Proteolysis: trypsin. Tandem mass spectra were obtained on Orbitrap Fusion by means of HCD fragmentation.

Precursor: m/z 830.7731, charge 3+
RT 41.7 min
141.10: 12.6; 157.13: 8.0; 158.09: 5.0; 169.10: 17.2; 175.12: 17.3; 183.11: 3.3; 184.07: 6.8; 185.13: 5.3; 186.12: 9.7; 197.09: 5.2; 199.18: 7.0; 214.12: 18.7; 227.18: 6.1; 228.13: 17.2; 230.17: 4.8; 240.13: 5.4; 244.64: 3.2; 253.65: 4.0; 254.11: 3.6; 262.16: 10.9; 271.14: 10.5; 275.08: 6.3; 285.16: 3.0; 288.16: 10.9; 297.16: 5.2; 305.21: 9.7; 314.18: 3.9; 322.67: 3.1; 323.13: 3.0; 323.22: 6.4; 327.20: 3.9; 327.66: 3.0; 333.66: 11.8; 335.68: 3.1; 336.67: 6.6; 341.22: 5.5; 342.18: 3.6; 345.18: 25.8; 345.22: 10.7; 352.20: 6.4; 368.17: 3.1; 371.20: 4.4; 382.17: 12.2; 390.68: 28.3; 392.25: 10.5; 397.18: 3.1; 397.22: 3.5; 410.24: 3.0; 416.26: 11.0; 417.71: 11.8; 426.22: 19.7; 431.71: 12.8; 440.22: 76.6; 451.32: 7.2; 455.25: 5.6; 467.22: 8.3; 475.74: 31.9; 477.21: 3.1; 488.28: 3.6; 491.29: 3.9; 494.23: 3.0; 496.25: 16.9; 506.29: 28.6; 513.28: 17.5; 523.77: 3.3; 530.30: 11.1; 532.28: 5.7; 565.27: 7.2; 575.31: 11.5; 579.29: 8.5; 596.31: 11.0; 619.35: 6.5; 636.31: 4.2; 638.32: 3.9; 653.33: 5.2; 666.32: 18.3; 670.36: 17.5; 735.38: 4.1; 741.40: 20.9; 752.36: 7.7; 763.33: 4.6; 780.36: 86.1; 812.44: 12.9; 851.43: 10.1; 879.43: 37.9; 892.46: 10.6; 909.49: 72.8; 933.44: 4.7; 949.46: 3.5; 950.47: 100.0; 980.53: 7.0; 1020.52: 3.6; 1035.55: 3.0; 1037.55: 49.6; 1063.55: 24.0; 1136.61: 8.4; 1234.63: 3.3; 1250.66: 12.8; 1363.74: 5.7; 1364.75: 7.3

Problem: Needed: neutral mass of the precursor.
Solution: 2489.297 Da; that is (m/z − 1.00728) times 3.

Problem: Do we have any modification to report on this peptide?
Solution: Yes. The peptide carries the following: a TMTpro tag on the N-terminus, carbamidomethylation on C3 and oxidation on M17.

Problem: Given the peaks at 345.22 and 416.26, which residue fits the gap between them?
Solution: Here the gap is 71.04, a match for alanine (A) with its residue mass of 71.04.

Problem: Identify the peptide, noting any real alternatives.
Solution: {"[TMTpro]-SNC[Carbamidomethyl]NVAIINVGAPAAGM[Oxidation]NAAVR": "fairly confident, 90%"}

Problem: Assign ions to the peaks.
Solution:
b6+	950.47
b4+	780.36
y10-CH4SO+	909.49
y12-CH4SO+	1037.55
b5+	879.43
b2+	506.29
b7+	1063.55
y8-CH4SO+	741.40
b3+	666.32
y7-CH4SO+	670.36
y5-NH3+	513.28
y1+	175.12
internal VGA	228.13
y9-CH4SO+	812.44
y14-CH4SO+	1250.66
y5+	530.30
y4+	416.26
y3+	345.22
b1+	392.25
internal NVG	271.14
a5+	851.43
cleaved tag	305.21
y13-CH4SO+	1136.61
a4+	752.36
y15-CH4SO+ isotope	1364.75
y11-CH4SO+	980.53
y15-CH4SO+	1363.74
internal IIN	341.22
internal APA	240.13
internal GAPA	297.16
y1-NH3+	158.09
b6-NH3+	933.44
b4-NH3+	763.33
internal INV	327.20
a3+	638.32
b2-H2O+	488.28
internal NVGA	342.18
a7+	1035.55
internal NVA	285.16

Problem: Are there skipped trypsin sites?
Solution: No.

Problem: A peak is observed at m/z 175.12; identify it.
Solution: Ion y1+ is the peak at m/z 175.12: the last residue (R), charge 1+.

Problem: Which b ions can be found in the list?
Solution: b1, b2, b3, b4, b5, b6 and b7.

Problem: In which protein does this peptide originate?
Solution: ATP-dependent 6-phosphofructokinase, platelet type (Pfkp, P47860), residues 409 to 430.